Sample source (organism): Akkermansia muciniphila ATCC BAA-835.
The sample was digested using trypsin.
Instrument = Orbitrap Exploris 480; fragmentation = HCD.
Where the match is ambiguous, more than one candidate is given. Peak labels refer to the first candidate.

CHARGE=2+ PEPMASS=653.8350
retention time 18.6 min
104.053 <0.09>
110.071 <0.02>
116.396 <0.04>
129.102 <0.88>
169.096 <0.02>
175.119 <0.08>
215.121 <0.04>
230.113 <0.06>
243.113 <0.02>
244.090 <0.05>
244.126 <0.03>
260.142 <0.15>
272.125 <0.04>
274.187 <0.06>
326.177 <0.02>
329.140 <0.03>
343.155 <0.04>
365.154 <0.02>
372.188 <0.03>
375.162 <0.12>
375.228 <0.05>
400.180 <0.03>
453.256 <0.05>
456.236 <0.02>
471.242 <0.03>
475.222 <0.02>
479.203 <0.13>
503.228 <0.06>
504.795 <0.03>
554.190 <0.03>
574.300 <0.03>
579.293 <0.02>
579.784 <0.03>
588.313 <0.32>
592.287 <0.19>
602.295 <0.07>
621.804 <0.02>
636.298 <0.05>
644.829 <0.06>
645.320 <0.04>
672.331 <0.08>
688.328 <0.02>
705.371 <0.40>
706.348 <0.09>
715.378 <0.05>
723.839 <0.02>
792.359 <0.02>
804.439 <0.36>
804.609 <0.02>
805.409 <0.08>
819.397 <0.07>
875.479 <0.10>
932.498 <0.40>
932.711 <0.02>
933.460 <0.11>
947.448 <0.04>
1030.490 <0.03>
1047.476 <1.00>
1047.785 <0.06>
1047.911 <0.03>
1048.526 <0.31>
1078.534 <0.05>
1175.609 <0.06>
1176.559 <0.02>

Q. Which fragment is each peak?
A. 175.119 is y_1 +R; 479.203 is y_4 +NCS; 592.287 is y_5 +I; 705.371 is y_6 +L; 804.439 is y_7 +V; 875.479 is y_8 +A; 932.498 is y_9 +G; 1175.609 is y_11 +KD; 588.313 is y_11^2+; 260.142 is b_2 +MK; 503.228 is b_5 +DGA; 602.295 is b_6 +V; 715.378 is b_7 +L; 1030.490 is y_10-NH3; 243.113 is b_2-NH3; 574.300 is a_6; 644.829 is prec-H2O^2+; 645.320 is prec-NH3^2+; 372.188 is internal KDGA; 104.053 is M immonium

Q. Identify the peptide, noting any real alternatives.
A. MKDGAVLINCSR
Conf.: 99%
Could also be: none

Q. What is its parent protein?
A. D-3-phosphoglycerate dehydrogenase (Amuc_0705, B2UQ07), residues 219 to 230.

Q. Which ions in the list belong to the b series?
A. b2, b5, b6 and b7.